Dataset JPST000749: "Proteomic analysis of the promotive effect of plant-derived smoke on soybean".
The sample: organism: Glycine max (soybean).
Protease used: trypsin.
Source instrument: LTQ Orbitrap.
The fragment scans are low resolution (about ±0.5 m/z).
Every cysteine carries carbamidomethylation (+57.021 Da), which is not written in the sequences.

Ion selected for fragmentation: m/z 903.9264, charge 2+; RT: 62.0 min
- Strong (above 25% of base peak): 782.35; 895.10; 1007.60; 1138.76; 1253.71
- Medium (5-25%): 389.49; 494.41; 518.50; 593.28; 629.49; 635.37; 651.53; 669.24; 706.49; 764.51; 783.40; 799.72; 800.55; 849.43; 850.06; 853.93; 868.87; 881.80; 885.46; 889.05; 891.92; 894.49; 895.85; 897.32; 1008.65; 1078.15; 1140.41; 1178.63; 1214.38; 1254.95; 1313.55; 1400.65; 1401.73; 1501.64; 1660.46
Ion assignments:
- 494.41: y4
- 593.28: y5
- 706.49: y6
- 1007.60: y9
- 1138.76: y10
- 1253.71: y11
- 669.24: b6
- 800.55: b7
- 897.32: b8
- 1214.38: b11
- 1313.55: b12
- 651.53: b6-H2O
- 782.35: b7-H2O
- 1400.65: y12 or b13
- 895.10: prec-H2O^2+
- 783.40: b7-H2O isotope
- 1008.65: y9 isotope
Putative peptide: FSATFDMPGFLVSEMK, probability 99%
Modified residues: none | Precursor error: +0.8 ppm | Share of listed intensity explained: 69% | Bonds covered: 7 of 15 | Measured neutral mass: 1805.838 Da